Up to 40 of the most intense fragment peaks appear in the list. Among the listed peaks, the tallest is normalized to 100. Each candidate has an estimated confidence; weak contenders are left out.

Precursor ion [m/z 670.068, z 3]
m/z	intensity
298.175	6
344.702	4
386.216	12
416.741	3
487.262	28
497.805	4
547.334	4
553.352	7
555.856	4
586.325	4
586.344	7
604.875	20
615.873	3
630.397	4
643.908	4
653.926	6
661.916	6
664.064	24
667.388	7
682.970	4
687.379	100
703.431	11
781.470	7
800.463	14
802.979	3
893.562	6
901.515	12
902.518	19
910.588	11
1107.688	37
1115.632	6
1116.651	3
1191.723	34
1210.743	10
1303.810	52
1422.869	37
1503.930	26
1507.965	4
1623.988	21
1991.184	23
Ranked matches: {"SRPVINILK[+86.0368]TITVTPNR": "highly likely"}
Modifications: hydroxyisobutyrylation on K9 | Chemical formula: C89H158N26O26 | Calculated monoisotopic mass: 2007.1841 Da | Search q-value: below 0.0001 | Neutral mass: 2007.182 Da | Residues the ladder does not order: S1-I5, P15-R17
Fragment assignments:
ion	m/z
VTP internal	298.175
y3	386.216
y4	487.262
b5	553.352
y5	586.325
b10^2+	604.875
precursor-H2O^3+	664.064
b6	667.388
y6	687.379
b12-NH3^2+	703.431
y7	800.463
b8	893.562
y8	901.515
b9	1107.688
y9	1115.632
b10-NH3	1191.723
b11-H2O	1303.810
b12	1422.869
b13-H2O	1503.930

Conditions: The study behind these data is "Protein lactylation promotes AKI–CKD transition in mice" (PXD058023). Sample origin: Mus musculus. Experimental condition: material: kidney. Peptides were produced with trypsin as the protease. Tandem mass spectra were obtained on timsTOF Pro. Fragment m/z values are singly charged equivalents where a charge could be assigned, and as recorded otherwise.